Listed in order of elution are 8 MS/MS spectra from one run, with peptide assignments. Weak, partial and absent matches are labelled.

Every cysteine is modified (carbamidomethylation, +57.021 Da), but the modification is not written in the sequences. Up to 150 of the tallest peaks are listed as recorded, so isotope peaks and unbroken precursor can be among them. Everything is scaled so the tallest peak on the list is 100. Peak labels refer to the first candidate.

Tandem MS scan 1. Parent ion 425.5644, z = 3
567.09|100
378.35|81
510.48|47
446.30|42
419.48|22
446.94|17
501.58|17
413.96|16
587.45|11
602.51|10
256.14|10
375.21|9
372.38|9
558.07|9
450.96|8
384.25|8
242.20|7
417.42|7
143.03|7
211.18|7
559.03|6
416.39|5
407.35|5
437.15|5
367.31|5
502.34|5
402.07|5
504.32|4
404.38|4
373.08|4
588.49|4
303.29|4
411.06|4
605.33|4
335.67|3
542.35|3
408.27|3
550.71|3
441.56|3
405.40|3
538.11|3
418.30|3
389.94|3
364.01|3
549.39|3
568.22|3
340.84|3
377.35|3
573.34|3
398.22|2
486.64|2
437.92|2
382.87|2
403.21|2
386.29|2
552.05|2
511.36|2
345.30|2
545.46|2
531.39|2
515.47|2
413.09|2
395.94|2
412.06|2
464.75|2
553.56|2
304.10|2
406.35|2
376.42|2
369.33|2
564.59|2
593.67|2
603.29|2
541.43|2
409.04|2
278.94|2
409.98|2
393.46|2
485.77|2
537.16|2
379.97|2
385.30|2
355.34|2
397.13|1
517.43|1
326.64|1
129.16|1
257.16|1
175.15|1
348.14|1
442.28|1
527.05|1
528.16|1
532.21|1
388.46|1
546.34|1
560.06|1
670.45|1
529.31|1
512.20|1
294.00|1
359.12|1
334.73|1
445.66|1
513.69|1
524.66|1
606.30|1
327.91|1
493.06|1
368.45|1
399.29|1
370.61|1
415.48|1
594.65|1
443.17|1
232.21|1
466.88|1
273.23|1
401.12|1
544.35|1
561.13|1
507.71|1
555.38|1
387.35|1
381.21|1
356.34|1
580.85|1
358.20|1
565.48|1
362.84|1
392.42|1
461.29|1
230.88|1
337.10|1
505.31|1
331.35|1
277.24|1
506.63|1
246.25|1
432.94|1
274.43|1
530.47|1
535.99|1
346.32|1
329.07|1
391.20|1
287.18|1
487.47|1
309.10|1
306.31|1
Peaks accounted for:
- b2, 143.03
- b3, 256.14
- y10-H2O+++, 372.38
- y3, 375.21
- y10+++, 378.35
- b4, 384.25
- b4 isotope, 385.30
- y8++, 446.30
- y9-H2O++ or y9-NH3++, 501.58
- y4, 504.32
- y4 isotope, 505.31
- y9++, 510.48
- y10-H2O++, 558.07
- y10++, 567.09
- y11++, 602.51
- y5, 605.33
- y5 isotope, 606.30
Sequence: AALQGTKTEAER [very high]
Order not fixed by the main ion series: G5-K7, A10-R12

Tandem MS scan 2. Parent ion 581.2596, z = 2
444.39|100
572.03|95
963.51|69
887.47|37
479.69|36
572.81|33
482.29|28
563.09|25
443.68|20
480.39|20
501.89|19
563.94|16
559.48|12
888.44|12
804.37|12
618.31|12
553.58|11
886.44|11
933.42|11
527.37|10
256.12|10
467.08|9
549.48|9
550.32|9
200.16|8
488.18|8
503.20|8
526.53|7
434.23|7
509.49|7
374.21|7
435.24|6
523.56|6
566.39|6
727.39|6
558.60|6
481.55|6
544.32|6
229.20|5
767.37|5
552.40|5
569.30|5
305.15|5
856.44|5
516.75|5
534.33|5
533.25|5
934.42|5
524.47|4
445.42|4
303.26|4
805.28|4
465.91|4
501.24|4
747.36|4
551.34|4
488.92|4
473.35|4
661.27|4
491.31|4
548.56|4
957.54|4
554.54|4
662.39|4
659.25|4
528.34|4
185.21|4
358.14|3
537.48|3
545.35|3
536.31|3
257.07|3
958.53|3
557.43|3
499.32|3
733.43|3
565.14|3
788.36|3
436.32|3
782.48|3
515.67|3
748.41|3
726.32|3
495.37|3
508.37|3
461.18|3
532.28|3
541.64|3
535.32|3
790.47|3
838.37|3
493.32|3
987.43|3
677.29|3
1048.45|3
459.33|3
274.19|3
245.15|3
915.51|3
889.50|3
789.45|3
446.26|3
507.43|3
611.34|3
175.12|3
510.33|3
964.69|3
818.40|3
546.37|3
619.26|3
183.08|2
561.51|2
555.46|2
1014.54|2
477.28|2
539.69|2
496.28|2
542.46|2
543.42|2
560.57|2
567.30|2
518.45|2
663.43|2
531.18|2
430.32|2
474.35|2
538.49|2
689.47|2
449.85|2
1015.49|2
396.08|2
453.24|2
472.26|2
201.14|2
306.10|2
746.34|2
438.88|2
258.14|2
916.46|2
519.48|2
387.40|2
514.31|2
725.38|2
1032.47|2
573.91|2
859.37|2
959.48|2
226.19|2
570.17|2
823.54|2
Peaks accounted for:
- y1, 175.12
- b2, 229.20
- y2, 303.26
- b3, 358.14
- y8++, 467.08
- y4, 503.20
- b5, 544.32
- p-H2O++, 572.03
- y5, 618.31
- y5 isotope, 619.26
- b6, 659.25
- y6, 747.36
- b7, 788.36
- y7, 804.37
- y7 isotope, 805.28
- b8, 859.37
- y8, 933.42
- y8 isotope, 934.42
- b9, 987.43
- y9, 1048.45
Sequence: LDEGEDEAQR [very high]
Order not fixed by the main ion series: none

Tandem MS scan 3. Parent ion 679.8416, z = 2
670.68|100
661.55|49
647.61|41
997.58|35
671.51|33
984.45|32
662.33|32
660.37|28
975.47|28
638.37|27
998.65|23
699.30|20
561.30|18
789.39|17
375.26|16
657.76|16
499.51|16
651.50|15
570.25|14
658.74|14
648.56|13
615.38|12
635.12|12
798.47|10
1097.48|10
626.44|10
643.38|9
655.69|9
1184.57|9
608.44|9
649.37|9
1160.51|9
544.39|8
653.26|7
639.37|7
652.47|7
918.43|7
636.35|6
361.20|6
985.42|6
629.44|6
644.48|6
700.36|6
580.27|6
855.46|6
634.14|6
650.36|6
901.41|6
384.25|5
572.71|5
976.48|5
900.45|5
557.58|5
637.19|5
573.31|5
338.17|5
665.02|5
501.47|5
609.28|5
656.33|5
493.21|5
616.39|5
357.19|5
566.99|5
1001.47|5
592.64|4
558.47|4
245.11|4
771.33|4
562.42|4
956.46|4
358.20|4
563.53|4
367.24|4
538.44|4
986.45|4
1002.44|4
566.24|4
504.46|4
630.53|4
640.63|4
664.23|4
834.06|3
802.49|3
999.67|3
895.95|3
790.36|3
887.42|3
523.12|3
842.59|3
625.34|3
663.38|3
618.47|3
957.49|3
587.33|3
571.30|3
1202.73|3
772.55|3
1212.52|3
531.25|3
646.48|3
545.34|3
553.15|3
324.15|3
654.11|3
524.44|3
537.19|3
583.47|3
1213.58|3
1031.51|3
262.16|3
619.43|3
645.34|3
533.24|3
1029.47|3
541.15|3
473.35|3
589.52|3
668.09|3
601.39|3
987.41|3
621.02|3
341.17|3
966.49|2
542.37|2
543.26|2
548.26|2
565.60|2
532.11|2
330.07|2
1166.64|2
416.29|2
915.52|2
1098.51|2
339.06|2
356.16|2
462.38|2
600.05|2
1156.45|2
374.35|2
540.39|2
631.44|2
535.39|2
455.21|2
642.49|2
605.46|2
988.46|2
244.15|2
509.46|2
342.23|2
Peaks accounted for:
- y2-H2O, 244.15
- y2-NH3, 245.11
- y2, 262.16
- a4, 356.16
- y3-H2O, 357.19
- b4-NH3, 367.24
- y3, 375.26
- b4, 384.25
- y5, 561.30
- y5 isotope, 562.42
- b6, 570.25
- b6 isotope, 571.30
- y12++, 638.37
- y6-NH3, 643.38
- y6, 660.37
- p-H2O++, 670.68
- b7, 699.30
- b7 isotope, 700.36
- y7, 789.39
- y7 isotope, 790.36
- b8, 798.47
- b9, 855.46
- y8-H2O, 900.45
- y8-NH3, 901.41
- y8, 918.43
- y9, 975.47
- y9 isotope, 976.48
- b10, 984.45
- b10 isotope, 985.42
- b11, 1097.48
- b11 isotope, 1098.51
- b12, 1184.57
Sequence: [Delta:H(2)C(2)]-GGSRGEEVGELSR [high]
Order not fixed by the main ion series: G2-R4

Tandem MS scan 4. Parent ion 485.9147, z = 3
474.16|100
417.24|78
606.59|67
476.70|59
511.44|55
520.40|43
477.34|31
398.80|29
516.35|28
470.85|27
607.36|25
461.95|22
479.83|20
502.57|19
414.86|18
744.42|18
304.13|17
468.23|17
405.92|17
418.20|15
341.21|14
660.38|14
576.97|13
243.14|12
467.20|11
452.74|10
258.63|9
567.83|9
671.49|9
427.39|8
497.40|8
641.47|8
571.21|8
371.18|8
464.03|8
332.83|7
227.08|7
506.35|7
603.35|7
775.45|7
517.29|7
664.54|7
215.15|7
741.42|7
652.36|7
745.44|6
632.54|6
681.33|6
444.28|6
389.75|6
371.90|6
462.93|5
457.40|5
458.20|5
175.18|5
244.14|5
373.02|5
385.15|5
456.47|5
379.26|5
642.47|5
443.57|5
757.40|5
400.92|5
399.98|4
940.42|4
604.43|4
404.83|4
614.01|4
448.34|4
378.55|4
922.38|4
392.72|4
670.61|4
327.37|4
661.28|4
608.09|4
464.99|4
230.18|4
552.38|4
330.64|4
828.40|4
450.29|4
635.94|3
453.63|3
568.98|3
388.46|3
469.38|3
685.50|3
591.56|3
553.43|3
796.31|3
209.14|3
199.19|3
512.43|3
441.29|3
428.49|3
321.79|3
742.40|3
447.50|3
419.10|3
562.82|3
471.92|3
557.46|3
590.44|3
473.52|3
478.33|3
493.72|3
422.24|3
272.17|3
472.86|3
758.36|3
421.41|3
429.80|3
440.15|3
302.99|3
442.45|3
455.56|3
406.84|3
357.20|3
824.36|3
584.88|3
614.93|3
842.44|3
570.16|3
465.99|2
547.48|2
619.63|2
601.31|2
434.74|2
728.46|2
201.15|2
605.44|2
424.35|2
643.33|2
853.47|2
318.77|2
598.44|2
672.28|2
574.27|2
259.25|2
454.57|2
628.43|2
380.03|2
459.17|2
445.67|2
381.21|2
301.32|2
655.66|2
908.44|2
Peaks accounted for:
- y4++, 258.63
- y2, 304.13
- b6++, 341.21
- b7++, 398.80
- y3, 417.24
- y3 isotope, 418.20
- b8++, 427.39
- y8++, 452.74
- b9-H2O++, 461.95
- b9++, 470.85
- b10-H2O++, 511.44
- y4, 516.35
- y4 isotope, 517.29
- b10++, 520.40
- b5, 552.38
- b11-H2O++, 567.83
- b11++, 576.97
- y5, 603.35
- y6, 660.38
- y6 isotope, 661.28
- b6, 681.33
- y7, 775.45
- b8, 853.47
- b9, 940.42
Sequence: LRD[Dehydrated]GQEDGSVIER [low]; else LRDGQE[Dehydrated]DGSVIER [very low]
The peaks do not settle the modification site.

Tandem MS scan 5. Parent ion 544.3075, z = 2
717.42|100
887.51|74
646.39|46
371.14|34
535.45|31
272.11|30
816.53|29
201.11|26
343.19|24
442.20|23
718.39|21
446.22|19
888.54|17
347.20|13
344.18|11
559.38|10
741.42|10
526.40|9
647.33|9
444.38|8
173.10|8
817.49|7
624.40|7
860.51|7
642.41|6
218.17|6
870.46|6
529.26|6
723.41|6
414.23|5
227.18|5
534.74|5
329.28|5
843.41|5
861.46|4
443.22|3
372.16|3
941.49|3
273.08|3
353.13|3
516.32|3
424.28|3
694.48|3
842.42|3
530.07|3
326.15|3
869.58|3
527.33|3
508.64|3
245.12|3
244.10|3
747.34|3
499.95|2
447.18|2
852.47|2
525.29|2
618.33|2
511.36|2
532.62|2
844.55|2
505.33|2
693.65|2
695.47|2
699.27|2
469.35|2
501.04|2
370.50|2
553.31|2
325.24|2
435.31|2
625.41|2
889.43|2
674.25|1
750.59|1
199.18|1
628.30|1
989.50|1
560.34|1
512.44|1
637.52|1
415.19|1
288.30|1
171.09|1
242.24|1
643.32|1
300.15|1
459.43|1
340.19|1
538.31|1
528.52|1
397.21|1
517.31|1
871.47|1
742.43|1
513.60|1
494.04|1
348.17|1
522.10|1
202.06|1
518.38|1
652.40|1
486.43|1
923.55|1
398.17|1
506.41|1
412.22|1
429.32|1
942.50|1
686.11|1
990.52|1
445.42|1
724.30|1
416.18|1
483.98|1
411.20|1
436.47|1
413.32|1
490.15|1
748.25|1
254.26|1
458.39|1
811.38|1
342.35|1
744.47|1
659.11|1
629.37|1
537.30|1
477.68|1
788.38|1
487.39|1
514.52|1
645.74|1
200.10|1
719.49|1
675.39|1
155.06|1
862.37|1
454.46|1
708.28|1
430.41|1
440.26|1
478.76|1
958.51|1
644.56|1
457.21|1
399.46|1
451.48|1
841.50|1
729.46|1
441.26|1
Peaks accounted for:
- a2, 173.10
- b2, 201.11
- y2, 218.17
- a3, 244.10
- b3, 272.11
- y3-H2O, 329.28
- a4, 343.19
- y3, 347.20
- b4-H2O, 353.13
- b4, 371.14
- b4 isotope, 372.16
- a5, 414.23
- b5-H2O, 424.28
- b5, 442.20
- b5 isotope, 443.22
- y9++, 444.38
- y4, 446.22
- y4 isotope, 447.18
- b6, 529.26
- b6 isotope, 530.07
- p-H2O++, 535.45
- y5, 559.38
- y5 isotope, 560.34
- b7-H2O, 624.40
- b7-H2O isotope, 625.41
- b7, 642.41
- b7 isotope, 643.32
- y6, 646.39
- y6 isotope, 647.33
- y7, 717.42
- y7 isotope, 718.39
- b8-H2O, 723.41
- b8-H2O isotope, 724.30
- b8, 741.42
- b8 isotope, 742.43
- y8, 816.53
- y8 isotope, 817.49
- a9, 842.42
- b9-H2O, 852.47
- y9-H2O, 869.58
- y9, 887.51
- y9 isotope, 888.54
- b10, 941.49
- b10 isotope, 942.50
Sequence: AEAVASIVEAK [very high]
Order not fixed by the main ion series: A1-E2

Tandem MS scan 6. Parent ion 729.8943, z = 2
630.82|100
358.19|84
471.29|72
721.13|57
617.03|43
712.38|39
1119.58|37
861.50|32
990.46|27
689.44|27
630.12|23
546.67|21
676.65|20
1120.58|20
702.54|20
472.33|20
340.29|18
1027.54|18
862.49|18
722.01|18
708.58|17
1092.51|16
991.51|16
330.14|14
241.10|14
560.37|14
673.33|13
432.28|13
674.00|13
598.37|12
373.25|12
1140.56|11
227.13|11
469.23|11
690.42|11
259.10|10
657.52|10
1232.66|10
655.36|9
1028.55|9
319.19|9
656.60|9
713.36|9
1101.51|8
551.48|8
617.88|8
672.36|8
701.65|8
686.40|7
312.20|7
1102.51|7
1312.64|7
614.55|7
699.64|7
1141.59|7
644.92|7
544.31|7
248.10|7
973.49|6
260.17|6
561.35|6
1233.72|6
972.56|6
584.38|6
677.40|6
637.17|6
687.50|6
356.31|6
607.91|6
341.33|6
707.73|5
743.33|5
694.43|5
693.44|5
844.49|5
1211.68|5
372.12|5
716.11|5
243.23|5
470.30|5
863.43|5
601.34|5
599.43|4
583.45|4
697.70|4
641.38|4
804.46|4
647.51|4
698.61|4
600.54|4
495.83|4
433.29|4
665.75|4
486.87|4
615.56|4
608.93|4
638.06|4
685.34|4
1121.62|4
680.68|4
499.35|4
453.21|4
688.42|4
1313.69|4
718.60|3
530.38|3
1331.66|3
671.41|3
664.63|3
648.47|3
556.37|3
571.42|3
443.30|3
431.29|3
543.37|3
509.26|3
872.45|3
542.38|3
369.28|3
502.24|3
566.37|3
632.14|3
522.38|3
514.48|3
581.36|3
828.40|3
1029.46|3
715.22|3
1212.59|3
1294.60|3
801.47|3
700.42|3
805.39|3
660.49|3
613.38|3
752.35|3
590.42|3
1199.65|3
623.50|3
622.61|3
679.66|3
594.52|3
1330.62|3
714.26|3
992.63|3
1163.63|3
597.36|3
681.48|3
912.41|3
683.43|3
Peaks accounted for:
- b2, 227.13
- y2, 248.10
- a3, 312.20
- y3, 319.19
- b3, 340.29
- y4, 432.28
- y4 isotope, 433.29
- b4, 469.23
- y5-H2O, 543.37
- y5-NH3, 544.31
- y10-H2O++, 551.48
- y10++, 560.37
- y5, 561.35
- b5, 598.37
- b5 isotope, 599.43
- y11++, 617.03
- b6, 655.36
- y6-H2O, 671.41
- y12++, 673.33
- y6, 689.44
- y6 isotope, 690.42
- p-H2O++, 721.13
- b7-H2O, 752.35
- y7, 804.46
- y8-NH3, 844.49
- y8, 861.50
- y8 isotope, 862.49
- y9-H2O, 972.56
- y9-NH3, 973.49
- y9, 990.46
- y9 isotope, 991.51
- b9, 1027.54
- b9 isotope, 1028.55
- y10, 1119.58
- y10 isotope, 1120.58
- b10, 1140.56
- b10 isotope, 1141.59
- b11, 1211.68
- b11 isotope, 1212.59
- y11, 1232.66
- y11 isotope, 1233.72
- b12, 1312.64
- b12 isotope, 1313.69
Sequence: [Acetyl]-AIIEEGDKEIATK [high]
Order not fixed by the main ion series: none

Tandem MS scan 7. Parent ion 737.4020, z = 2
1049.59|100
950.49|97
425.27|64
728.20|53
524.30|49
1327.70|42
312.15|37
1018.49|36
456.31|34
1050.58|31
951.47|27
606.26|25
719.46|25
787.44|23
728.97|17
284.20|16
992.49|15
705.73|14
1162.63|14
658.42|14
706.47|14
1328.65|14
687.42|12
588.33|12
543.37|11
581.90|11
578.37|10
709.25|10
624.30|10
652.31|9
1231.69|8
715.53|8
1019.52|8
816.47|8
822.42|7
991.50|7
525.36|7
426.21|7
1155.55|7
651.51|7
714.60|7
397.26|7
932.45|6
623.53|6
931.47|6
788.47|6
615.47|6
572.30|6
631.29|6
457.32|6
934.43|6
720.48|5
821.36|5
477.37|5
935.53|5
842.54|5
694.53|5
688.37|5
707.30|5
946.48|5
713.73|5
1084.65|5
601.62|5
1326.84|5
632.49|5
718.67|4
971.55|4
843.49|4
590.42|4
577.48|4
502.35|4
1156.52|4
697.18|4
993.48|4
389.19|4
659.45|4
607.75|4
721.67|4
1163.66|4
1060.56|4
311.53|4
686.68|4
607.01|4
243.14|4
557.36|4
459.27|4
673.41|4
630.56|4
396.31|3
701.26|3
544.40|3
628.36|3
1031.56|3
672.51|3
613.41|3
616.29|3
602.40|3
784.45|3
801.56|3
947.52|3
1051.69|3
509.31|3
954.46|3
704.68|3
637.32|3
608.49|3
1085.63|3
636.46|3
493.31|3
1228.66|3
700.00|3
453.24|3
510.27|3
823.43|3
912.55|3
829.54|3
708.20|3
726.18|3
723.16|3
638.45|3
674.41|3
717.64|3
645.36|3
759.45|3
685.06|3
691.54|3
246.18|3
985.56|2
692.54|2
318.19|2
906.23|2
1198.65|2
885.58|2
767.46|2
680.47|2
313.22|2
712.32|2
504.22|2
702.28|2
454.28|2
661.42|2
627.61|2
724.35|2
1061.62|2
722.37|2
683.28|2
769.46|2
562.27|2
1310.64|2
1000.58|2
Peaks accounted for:
- y2, 246.18
- a3, 284.20
- b3, 312.15
- a4, 397.26
- b4, 425.27
- b4 isotope, 426.21
- y4, 456.31
- y4 isotope, 457.32
- b5, 524.30
- y5, 543.37
- y5 isotope, 544.40
- y10++, 581.90
- y6, 658.42
- y6 isotope, 659.45
- b6, 687.42
- b6 isotope, 688.37
- p-H2O++, 728.20
- y7-H2O, 769.46
- y7, 787.44
- b7, 816.47
- b8, 931.47
- y8-H2O, 932.45
- y8, 950.49
- y8 isotope, 951.47
- b9-H2O, 1000.58
- b9, 1018.49
- b9 isotope, 1019.52
- y9-H2O, 1031.56
- y9, 1049.59
- y9 isotope, 1050.58
- y10, 1162.63
- y10 isotope, 1163.66
- b11, 1228.66
- b12, 1327.70
- b12 isotope, 1328.65
Sequence: [Delta:H(2)C(2)]-DGLIVYEDSPLVK [high]
Order not fixed by the main ion series: D1-L3, P10-L11

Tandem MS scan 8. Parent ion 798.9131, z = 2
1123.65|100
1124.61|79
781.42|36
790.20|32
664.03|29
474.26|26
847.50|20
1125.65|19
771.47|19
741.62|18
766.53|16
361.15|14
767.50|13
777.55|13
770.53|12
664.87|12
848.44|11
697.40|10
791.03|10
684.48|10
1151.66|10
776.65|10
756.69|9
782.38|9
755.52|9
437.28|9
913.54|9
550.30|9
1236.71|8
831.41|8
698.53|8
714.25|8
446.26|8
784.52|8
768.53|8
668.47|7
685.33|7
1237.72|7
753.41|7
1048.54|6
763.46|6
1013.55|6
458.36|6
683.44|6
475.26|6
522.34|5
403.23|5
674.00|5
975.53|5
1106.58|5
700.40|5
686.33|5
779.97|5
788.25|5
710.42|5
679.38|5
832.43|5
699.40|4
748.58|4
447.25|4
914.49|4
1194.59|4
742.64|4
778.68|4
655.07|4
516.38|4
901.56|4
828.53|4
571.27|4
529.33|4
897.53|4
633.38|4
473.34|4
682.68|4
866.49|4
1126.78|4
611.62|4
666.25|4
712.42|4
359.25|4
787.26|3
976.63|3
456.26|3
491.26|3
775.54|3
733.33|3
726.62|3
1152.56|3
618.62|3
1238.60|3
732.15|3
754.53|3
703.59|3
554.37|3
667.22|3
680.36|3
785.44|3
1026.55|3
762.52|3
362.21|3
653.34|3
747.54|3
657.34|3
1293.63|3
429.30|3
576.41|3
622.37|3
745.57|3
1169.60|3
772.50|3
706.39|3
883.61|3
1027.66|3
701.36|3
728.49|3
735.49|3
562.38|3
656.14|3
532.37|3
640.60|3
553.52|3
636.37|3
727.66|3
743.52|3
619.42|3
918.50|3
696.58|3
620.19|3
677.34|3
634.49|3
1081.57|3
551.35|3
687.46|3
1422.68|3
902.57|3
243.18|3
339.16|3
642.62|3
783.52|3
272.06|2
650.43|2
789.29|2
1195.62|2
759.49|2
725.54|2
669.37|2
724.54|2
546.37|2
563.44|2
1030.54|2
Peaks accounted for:
- b3, 361.15
- b3 isotope, 362.21
- y3, 403.23
- a4, 446.26
- b4-H2O, 456.26
- b4, 474.26
- b4 isotope, 475.26
- y4, 516.38
- b5-NH3, 554.37
- b5, 571.27
- y5, 679.38
- b6, 684.48
- y6, 766.53
- p-H2O++, 790.20
- b7, 831.41
- b7 isotope, 832.43
- y7, 913.54
- y7 isotope, 914.49
- b8, 918.50
- y8, 1026.55
- b9, 1081.57
- y9, 1123.65
- y9 isotope, 1124.61
- b10, 1194.59
- b10 isotope, 1195.62
- y10, 1236.71
- y10 isotope, 1237.72
- b11, 1293.63
- b12, 1422.68
Sequence: ACQ[Deamidated]LPLFSYIVER [very high]
Order not fixed by the main ion series: A1-Q3

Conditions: The sample: run type: standard; material: synthetic tryptic peptide pool. MS2 spectra: CID, acquired on Orbitrap Fusion ETD. MS2 resolution: low (0.5 m/z tolerance). The peptides are synthetic standards.